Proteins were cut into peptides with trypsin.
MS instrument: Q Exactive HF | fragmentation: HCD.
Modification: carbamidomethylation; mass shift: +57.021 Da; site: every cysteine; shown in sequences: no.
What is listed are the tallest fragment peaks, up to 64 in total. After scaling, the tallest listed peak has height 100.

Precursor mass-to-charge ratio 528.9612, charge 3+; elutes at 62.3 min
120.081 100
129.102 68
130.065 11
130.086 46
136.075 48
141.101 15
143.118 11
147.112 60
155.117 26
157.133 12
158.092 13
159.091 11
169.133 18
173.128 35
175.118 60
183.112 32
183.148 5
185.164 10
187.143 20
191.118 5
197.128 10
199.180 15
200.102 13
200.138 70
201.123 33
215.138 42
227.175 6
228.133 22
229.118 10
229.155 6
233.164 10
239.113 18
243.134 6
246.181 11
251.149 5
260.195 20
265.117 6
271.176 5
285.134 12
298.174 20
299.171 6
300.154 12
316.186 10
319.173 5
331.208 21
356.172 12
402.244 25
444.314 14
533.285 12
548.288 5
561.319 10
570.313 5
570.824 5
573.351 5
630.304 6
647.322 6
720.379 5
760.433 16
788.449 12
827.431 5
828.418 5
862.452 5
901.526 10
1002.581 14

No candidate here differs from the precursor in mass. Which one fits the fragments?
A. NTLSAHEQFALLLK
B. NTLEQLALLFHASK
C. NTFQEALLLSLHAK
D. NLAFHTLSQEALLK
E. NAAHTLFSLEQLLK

D: NLAFHTLSQEALLK. b and y ions matched: 3 for A, 1 for B, 1 for C, 10 for D and 3 for E.

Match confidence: near certain
Ion assignments: y1 +K 147.112 | y2 +L 260.195 | y3^2 +L 187.143 | y4 +A 444.314 | y5 +E 573.351 | y7 +SQ 788.449 | y8 +L 901.526 | y9 +T 1002.581 | b2 +NL 228.133 | b3 +A 299.171 | y1-H2O 129.102 | y1-NH3 130.086 | y10-H2O^2 561.319 | a2 200.138 | a3 271.176 | int AFH 356.172 | imm F 120.081